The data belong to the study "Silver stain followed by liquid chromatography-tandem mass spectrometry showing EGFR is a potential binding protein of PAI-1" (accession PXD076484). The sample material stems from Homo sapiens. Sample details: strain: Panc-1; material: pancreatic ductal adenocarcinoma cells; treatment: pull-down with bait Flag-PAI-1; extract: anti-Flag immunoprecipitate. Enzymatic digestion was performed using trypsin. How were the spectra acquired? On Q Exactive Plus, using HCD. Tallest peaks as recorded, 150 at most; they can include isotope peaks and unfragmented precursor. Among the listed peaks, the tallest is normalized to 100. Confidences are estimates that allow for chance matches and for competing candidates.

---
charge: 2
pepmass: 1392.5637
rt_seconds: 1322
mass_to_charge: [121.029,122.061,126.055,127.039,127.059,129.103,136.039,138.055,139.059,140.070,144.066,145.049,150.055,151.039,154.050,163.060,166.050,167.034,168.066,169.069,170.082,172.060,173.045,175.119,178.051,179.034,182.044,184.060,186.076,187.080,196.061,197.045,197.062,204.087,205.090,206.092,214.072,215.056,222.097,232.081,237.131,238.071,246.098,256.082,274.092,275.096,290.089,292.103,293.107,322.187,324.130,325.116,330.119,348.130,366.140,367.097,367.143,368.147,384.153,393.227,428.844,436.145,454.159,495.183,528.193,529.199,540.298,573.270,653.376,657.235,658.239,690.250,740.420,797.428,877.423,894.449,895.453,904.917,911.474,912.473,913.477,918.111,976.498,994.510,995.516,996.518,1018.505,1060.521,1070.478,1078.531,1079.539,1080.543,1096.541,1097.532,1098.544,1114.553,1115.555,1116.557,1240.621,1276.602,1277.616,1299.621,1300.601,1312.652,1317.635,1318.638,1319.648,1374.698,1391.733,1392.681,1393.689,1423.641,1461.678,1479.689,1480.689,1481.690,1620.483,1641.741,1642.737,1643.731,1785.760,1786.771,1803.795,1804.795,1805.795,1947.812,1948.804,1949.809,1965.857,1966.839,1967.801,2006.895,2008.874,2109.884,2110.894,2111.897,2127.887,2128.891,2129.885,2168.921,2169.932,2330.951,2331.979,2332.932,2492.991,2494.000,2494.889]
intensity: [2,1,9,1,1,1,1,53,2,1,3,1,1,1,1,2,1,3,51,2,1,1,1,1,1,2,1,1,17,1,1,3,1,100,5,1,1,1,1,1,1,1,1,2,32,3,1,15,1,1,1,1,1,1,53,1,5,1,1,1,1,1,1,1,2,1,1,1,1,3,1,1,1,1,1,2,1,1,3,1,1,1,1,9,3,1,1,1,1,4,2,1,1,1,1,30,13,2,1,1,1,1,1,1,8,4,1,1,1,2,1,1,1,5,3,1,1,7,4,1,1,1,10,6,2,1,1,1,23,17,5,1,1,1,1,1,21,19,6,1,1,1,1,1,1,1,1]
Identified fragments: none
Call: no confident match
Measured neutral mass: 2783.113 Da